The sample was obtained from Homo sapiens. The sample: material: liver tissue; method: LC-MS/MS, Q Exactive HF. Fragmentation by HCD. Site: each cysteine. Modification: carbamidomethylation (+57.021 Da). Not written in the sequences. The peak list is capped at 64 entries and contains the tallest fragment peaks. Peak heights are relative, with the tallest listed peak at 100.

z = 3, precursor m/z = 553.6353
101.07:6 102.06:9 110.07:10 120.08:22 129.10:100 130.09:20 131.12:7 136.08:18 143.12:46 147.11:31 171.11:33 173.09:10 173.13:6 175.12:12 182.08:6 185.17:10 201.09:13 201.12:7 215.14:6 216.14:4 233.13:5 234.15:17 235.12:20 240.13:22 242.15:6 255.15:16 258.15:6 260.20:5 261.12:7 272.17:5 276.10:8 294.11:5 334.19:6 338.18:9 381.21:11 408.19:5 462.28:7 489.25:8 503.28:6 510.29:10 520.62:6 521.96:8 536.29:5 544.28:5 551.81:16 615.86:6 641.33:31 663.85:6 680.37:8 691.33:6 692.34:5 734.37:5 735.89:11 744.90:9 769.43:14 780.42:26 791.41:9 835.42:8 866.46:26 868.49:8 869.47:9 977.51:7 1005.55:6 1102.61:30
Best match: VAEEKPHVKPYFSK
Match probability: 0.99
Calculated monoisotopic mass: 1657.8828 Da; Error: +0.8 ppm; Matched intensity: 75%; Bonds covered: 13 of 13; Protein: Myosin light chain kinase, smooth muscle (MYLK, Q15746); Protein positions: 1800-1813; Residues whose order the peaks leave open: none
Assignments: y1-H2O (129.10), a2 (143.12), b2 (171.11), y1 (147.11), y5 (641.33), y9 (1102.61), y13(2+) (780.42), int(EK-H2O) (240.13), immonium F (120.08), y1-NH3 (130.09), int(PH) (235.12), immonium Y (136.08), y2 (234.15), y9(2+) (551.81), y6 (769.43), int(AE) (201.09), y3 (381.21), y12-H2O(2+) (735.89), int(AE-CO) (173.09), immonium H (110.07), y12(2+) (744.90), immonium E (102.06), b7 (791.41), y11(2+) (680.37), y7 (868.49), int(PY) (261.12), int(KPHV) (462.28), y8 (1005.55), y13(3+) (520.62), int(EK) (258.15), y8(2+) (503.28), int(PHV) (334.19), y10(2+) (615.86), int(PY-CO) (233.13), int(KPYF) (536.29), int(PYF) (408.19), y4 (544.28), y2-H2O (216.14)